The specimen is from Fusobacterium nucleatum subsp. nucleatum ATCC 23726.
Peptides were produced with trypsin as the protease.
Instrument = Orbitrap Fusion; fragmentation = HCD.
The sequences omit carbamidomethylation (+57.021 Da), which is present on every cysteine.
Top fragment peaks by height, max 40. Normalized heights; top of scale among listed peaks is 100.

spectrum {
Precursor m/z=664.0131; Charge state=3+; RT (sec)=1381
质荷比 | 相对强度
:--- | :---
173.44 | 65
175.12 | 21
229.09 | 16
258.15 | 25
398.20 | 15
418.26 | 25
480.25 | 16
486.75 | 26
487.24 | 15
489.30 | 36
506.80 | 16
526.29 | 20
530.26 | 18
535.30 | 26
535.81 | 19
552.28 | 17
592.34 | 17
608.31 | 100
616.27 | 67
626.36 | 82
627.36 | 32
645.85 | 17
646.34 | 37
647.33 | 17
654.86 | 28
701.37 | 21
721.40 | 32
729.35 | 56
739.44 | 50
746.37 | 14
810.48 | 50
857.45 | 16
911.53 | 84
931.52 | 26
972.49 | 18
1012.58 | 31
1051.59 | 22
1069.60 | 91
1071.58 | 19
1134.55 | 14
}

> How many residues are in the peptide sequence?
Its length is 17 residues.

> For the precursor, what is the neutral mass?
That works out to 1989.017 Da: (m/z − 1.00728) × 3.

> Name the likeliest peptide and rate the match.
RENSEIKDSPIIPNSYK
Probability correct: 99%

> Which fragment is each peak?
608.31 = y5 | 616.27 = b5 | 729.35 = b6 | 721.40 = y6 | 931.52 = y8 | 486.75 = b8^2+ | 701.37 = a6 | 972.49 = b8 | 530.26 = b9^2+ | 857.45 = b7 | 487.24 = b4

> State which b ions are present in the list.
b4, b5, b6, b7, b8 and b9.

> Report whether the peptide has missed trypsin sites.
The number of missed sites is 2: after R1 and K7.